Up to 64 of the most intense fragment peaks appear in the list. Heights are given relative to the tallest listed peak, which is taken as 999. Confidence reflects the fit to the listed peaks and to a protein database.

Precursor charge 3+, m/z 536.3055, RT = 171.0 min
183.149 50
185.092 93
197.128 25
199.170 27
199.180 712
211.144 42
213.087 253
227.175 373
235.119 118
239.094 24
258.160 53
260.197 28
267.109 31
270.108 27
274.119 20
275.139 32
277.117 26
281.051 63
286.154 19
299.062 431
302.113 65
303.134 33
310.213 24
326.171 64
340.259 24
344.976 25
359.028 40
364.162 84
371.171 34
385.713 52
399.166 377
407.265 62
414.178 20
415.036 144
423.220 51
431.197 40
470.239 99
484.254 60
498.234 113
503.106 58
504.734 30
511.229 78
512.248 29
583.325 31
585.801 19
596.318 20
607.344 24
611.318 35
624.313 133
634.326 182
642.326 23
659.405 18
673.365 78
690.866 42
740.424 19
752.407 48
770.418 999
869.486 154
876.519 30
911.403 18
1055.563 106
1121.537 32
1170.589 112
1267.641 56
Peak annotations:
m/z 260.197: y2
m/z 407.265: y3
m/z 673.365: y5
m/z 770.418: y6
m/z 385.713: y6²⁺
m/z 869.486: y7
m/z 1055.563: y8
m/z 1170.589: y9
m/z 585.801: y9²⁺
m/z 1267.641: y10
m/z 634.326: y10²⁺
m/z 423.220: y10³⁺
m/z 690.866: y11²⁺
m/z 227.175: b2
m/z 340.259: b3
m/z 752.407: y6-H2O
m/z 199.180: a2
m/z 183.149: internal LP-CO
m/z 185.092: internal PD-CO
m/z 197.128: internal VP
m/z 211.144: internal LP
m/z 213.087: internal PD
m/z 235.119: internal PH
m/z 258.160: internal WV-CO
m/z 267.109: internal HE
m/z 274.119: internal DW-CO
m/z 277.117: internal EF
m/z 286.154: internal WV
m/z 302.113: internal DW
m/z 326.171: internal LPD
m/z 364.162: internal PHE
m/z 399.166: internal PDW
m/z 414.178: internal HEF
m/z 498.234: internal PDWV
m/z 511.229: internal PHEF
m/z 512.248: internal LPDW
m/z 624.313: internal PHEFL
Putative peptide: IILPDWVPHEFLK, confident, 99%
Modified residues: none
Molecular formula: C80H119N17O18
Calculated mass: 1605.8919 Da
Matched intensity: 77%
Cleavages seen: 9 of 12
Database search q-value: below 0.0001
Source protein: Sulfide-quinone reductase, putative (CT0876, Q8KE17)
Location: 271-283
Precursor neutral mass: 1605.895 Da

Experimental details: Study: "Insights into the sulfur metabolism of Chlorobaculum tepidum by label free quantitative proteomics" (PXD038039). Species sampled: Chlorobaculum tepidum TLS. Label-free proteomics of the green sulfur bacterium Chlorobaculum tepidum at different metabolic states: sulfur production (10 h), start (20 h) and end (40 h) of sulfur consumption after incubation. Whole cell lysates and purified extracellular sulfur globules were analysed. The sample: material: whole cell lysate; time: 40 hours post incubation. The sample was digested using trypsin. Fragmentation by HCD.